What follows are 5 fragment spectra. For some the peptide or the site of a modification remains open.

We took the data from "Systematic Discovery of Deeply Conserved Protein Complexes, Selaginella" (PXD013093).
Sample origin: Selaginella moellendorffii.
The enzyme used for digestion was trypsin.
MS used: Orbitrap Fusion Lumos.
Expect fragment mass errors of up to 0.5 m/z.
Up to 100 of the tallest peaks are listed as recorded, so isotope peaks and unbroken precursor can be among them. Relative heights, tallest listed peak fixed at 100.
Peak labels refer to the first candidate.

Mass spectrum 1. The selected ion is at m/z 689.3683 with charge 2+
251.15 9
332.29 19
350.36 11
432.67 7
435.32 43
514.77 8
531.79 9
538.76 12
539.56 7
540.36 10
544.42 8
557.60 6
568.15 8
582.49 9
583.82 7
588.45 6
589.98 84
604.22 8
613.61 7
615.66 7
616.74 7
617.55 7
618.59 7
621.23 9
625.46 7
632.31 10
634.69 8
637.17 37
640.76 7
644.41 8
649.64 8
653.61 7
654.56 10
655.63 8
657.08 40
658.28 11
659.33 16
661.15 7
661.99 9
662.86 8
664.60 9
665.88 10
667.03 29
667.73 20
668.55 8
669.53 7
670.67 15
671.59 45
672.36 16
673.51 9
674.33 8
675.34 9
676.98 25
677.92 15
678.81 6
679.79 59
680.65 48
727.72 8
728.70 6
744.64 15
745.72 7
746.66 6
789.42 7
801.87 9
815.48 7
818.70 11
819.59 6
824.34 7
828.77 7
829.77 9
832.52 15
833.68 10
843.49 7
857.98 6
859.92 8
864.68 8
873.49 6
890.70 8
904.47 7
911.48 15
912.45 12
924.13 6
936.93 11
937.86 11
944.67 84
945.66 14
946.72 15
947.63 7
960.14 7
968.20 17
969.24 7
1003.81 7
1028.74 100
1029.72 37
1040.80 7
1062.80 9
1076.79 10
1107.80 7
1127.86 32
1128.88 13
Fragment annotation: no assignments
Possible identities: unassigned
Observed mass: 1376.722 Da

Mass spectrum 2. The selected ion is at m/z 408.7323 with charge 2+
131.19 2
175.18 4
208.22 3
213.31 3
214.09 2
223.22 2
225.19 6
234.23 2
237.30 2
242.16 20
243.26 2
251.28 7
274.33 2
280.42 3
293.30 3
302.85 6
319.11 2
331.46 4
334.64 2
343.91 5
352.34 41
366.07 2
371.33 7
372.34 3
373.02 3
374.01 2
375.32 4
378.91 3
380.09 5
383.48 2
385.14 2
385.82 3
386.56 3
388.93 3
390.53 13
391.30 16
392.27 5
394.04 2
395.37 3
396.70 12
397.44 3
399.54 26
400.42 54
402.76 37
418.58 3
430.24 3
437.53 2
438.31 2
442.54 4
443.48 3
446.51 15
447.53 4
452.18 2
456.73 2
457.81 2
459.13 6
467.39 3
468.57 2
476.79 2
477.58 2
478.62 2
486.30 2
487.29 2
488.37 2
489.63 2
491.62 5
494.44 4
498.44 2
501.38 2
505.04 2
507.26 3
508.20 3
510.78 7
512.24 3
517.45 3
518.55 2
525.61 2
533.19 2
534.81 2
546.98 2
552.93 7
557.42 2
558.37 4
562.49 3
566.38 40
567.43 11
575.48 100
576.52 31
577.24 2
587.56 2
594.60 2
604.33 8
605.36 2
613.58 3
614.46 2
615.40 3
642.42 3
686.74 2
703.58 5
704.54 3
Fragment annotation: 175.18 (y1); 274.33 (y2); 375.32 (y3); 446.51 (y4); 575.48 (y5); 703.58 (y6); 352.34 (y6++); 242.16 (b2); 371.33 (b3); 642.42 (b6); 225.19 (b2-NH3); 399.54 (precursor-H2O++); 447.53 (y4 isotope); 576.52 (y5 isotope)
Possible identities:
#1 LQEATVR (85%)
Precursor error: -0.1 ppm
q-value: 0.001
Observed mass: 815.450 Da

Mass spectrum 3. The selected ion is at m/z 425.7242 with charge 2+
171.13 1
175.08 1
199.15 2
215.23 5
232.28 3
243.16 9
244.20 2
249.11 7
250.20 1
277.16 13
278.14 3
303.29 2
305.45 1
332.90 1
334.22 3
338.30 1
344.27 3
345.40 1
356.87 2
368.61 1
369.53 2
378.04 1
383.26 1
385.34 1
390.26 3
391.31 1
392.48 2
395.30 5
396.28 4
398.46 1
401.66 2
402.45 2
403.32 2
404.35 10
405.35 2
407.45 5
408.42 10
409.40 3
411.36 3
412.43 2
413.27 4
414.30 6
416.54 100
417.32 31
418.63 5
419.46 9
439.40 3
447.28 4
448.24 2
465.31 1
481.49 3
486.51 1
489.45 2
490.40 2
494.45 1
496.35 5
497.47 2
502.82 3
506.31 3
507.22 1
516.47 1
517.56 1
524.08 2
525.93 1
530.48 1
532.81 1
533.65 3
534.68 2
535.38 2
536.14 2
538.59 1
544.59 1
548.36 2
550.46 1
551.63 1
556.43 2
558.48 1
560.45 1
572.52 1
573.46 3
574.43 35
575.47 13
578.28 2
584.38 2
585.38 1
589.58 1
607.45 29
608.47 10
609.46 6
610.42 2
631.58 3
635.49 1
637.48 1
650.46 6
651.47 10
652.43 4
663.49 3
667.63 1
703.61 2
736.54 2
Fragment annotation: 232.28 (y2); 303.29 (y3); 404.35 (y4); 574.43 (y6); 277.16 (b2); 334.22 (b3); 447.28 (b4); 215.23 (y2-NH3); 249.11 (a2); 416.54 (precursor-H2O++); 405.35 (y4 isotope); 575.47 (y6 isotope)
Possible identities:
#1 FEGLTAGR (85%)
Precursor error: -0.7 ppm
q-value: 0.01
Observed mass: 849.434 Da

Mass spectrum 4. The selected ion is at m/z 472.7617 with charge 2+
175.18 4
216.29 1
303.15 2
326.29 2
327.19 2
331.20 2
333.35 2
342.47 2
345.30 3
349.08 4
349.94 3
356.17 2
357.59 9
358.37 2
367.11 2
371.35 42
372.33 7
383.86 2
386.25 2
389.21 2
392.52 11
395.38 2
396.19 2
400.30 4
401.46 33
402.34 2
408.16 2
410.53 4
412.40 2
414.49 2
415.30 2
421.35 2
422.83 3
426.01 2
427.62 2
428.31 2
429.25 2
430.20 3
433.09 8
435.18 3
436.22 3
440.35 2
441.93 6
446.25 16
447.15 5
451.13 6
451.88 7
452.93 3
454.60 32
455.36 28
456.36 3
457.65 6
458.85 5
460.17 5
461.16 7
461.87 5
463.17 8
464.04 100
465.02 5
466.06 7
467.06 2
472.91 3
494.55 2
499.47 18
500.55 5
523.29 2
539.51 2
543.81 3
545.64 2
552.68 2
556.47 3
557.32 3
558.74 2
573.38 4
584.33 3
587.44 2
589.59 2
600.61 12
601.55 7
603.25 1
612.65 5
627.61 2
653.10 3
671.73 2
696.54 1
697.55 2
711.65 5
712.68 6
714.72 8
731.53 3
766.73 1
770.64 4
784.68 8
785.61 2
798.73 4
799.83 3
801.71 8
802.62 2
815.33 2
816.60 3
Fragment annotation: 175.18 (y1); 400.30 (y4); 499.47 (y5); 714.72 (y7); 446.25 (b4); 770.64 (b8); 428.31 (b4-H2O); 464.04 (precursor-H2O++); 447.15 (b4 isotope); 500.55 (y5 isotope)
Possible identities:
#1 ETSKVPGAR (90%)
Precursor error: +0.2 ppm
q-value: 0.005
Observed mass: 943.509 Da

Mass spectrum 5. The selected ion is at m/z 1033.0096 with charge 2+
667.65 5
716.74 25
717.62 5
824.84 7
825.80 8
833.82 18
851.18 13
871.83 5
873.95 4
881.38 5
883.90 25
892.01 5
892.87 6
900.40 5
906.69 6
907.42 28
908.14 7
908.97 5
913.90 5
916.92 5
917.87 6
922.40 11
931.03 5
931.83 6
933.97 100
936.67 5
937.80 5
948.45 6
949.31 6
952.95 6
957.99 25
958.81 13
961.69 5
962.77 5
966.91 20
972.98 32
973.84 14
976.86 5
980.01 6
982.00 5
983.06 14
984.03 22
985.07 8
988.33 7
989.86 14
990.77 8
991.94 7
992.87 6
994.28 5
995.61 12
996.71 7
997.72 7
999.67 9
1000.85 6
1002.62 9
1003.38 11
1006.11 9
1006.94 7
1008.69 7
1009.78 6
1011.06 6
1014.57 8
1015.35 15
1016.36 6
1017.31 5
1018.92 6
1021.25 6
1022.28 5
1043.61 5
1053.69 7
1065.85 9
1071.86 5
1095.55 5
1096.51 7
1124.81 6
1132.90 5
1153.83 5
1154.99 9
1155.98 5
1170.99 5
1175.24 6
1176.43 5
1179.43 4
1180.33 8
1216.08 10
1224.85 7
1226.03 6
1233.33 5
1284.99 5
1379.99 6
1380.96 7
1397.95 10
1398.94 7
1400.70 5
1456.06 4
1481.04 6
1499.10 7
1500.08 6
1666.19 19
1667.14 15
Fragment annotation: no assignments
Possible identities: no confident match
Observed mass: 2064.005 Da